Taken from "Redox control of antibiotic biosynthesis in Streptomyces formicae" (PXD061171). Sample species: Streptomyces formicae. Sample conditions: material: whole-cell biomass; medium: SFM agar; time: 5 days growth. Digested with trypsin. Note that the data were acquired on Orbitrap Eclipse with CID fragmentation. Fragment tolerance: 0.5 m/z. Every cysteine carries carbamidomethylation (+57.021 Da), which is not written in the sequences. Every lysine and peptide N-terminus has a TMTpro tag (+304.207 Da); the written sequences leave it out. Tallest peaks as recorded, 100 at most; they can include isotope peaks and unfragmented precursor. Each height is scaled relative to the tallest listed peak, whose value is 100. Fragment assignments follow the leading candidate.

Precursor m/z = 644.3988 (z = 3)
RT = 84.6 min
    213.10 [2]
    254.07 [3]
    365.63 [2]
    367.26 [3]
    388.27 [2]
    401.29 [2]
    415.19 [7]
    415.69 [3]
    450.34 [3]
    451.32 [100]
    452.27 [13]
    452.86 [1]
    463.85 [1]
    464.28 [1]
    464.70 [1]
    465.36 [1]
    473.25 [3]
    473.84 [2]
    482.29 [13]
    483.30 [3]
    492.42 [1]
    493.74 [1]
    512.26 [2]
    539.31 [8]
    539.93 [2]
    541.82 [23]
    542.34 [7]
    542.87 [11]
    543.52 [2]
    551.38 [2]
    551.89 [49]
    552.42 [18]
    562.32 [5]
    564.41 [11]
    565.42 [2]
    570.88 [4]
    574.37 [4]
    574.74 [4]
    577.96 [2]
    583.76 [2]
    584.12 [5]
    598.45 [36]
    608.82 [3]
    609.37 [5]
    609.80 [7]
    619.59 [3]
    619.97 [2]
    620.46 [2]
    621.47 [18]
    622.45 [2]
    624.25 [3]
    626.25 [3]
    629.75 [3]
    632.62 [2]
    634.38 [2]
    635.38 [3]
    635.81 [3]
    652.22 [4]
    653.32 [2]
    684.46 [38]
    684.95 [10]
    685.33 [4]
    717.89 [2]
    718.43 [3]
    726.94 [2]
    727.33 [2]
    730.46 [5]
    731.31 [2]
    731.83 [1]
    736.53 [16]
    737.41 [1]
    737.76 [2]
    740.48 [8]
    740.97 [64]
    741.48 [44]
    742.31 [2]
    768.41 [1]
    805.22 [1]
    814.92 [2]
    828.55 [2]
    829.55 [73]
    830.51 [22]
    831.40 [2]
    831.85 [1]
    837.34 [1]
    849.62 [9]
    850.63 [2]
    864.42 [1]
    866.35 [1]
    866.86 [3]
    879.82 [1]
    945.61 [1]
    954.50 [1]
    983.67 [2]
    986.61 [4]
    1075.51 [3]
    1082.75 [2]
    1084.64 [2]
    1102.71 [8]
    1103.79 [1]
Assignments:
m/z 451.32: y1
m/z 452.27: y1 isotope
m/z 541.82: b9^2+
m/z 551.89: y8^2+
m/z 562.32: b3
m/z 564.41: y2
m/z 565.42: y2 isotope
m/z 598.45: b10^2+
m/z 621.47: y3
m/z 622.45: y3 isotope
m/z 684.46: b12^2+
m/z 718.43: y4-18
m/z 730.46: b5
m/z 731.31: b5 isotope
m/z 736.53: y4
m/z 737.41: y4 isotope
m/z 740.97: b13^2+
m/z 829.55: b6
m/z 830.51: b6 isotope
m/z 849.62: y5
m/z 850.63: y5 isotope
m/z 1102.71: y8
m/z 1103.79: y8 isotope
Suggested sequence: GTVPAVPGVIDGLK
Confidence in the match: high
Elemental formula: C76[13C]14H153N17[15N]4O24; Theoretical neutral mass: 1930.1748 Da; Matched intensity: 64%; Backbone bonds with an ion: 8 of 13; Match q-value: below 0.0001; Species: Streptomyces formicae